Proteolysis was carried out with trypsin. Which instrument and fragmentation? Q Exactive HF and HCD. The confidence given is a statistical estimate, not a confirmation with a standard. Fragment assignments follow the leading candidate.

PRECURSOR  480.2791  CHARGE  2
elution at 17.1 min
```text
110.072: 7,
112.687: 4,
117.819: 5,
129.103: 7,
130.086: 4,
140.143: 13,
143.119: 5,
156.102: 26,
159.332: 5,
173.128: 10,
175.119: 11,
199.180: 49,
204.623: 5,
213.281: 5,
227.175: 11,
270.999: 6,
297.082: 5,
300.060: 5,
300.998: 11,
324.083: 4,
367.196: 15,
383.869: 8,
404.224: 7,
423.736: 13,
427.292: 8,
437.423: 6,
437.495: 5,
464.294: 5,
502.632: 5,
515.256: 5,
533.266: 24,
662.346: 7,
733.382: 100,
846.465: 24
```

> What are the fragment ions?
y1 (175.119), a2 (199.180), b2 (227.175), y5^2+ (367.196), y3 (404.224), y6^2+ (423.736), b3 (427.292), y4-H2O (515.256), y4 (533.266), y5 (733.382), y6 (846.465)

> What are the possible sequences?
IIK[+72.0211]ETQR - 90%